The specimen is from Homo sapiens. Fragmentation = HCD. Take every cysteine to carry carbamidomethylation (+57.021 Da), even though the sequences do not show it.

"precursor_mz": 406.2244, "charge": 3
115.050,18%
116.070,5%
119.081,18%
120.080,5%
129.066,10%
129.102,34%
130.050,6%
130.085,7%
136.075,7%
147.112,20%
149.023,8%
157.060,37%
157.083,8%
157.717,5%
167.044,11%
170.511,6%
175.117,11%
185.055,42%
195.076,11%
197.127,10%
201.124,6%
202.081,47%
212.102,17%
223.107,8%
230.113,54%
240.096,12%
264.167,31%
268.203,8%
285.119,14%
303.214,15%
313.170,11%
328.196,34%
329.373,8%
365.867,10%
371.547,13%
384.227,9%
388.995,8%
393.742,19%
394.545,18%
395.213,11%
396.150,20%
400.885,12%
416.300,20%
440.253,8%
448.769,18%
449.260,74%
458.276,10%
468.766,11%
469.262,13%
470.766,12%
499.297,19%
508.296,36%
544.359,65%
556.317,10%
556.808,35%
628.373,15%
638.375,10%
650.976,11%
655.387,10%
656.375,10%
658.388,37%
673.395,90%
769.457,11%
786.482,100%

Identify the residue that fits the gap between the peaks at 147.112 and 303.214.
The gap equals 156.102 and corresponds to arginine (R), which has a residue mass of 156.101.

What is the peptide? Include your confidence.
SNTQIEQLRK (very strong, 99%)

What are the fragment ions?
129.102 is y1-H2O+, 130.085 is y1-NH3+, 147.112 is y1+, 185.055 is b2-NH3+, 202.081 is b2+, 212.102 is internal-TQ-H2O, 230.113 is internal-TQ, 264.167 is y4-NH3++, 285.119 is b3-H2O+, 303.214 is y2+, 328.196 is y5-H2O++, 393.742 is y6++, 416.300 is y3+, 448.769 is y7-H2O++, 449.260 is y7-NH3++, 499.297 is y8-H2O++, 508.296 is y8++, 544.359 is y4+, 556.317 is y9-H2O++, 556.808 is y9-NH3++, 655.387 is y5-H2O+, 656.375 is y5-NH3+, 673.395 is y5+, 769.457 is y6-NH3+, 786.482 is y6+

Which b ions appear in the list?
b2.

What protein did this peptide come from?
Coiled-coil domain-containing protein 158 (CCDC158, Q5M9N0), residues 168 to 177.

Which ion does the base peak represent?
The ion y6+ accounts for m/z 786.482: the last 6 residues (IEQLRK), charge 1+.